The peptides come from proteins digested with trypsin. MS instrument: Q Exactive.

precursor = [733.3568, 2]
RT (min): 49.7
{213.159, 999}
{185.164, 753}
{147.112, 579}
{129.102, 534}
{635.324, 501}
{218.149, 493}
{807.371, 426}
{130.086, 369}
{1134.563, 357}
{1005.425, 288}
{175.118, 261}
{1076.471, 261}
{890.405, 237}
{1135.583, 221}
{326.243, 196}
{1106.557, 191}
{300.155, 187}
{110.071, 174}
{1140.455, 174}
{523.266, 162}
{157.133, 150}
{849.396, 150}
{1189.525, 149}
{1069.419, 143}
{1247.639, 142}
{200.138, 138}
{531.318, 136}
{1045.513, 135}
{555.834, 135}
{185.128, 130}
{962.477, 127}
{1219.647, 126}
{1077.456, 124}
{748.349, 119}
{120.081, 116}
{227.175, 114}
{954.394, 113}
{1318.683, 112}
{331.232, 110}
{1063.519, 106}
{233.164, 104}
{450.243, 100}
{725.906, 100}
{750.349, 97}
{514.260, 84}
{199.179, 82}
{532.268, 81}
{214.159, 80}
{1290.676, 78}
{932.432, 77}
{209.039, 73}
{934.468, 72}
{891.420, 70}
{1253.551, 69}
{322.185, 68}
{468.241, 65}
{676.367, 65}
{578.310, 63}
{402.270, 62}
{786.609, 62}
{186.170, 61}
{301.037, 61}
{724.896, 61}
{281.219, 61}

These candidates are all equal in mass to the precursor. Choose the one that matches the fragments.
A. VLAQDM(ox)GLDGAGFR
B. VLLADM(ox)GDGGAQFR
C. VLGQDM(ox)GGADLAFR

Which one? B, VLLADM(ox)GDGGAQFR.

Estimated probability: 99%
Annotated peaks:
imm F 120.081
y1 175.118
a2 185.164
a2 M+1 186.170
b2 213.159
LAD internal 300.155
y2 322.185
b3 326.243
y3 450.243
y5 578.310
y6 635.324
y7 750.349
y8 807.371
y9-CH4SO 890.405
y9 954.394
y10 1069.419
y11-CH4SO 1076.471
y11 1140.455
y12 1253.551